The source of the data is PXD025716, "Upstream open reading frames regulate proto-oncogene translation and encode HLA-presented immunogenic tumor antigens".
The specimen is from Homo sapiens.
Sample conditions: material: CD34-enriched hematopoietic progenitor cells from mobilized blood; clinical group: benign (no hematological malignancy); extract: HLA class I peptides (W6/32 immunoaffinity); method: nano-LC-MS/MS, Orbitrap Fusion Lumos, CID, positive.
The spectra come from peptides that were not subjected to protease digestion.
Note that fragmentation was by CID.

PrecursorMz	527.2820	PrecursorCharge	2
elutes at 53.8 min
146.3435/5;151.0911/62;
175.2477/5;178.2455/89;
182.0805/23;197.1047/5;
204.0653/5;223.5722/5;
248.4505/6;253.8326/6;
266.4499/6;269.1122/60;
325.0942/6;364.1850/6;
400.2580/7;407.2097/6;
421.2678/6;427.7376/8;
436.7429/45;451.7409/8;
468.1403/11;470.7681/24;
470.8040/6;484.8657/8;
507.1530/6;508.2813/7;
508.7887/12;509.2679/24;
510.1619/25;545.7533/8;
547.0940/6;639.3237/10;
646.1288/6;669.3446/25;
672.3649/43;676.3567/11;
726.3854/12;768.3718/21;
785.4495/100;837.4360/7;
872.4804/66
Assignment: REVSSLLSY
Match confidence: 0.99
Monoisotopic mass: 1052.5502 Da
Mass error: -0.7 ppm
Cleavages seen: 4 of 8
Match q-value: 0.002
Source protein: DNA (cytosine-5)-methyltransferase 3B (DNMT3B, Q9UBC3)
Residues: 58-66
Measured neutral mass: 1052.549 Da
Identified fragments:
b7 785.4495
b8 872.4804
y2 269.1122
b8^2 436.7429
b6 672.3649
y6 669.3446
y1 182.0805
b8-H2O^2 427.7376
y3-H2O 364.1850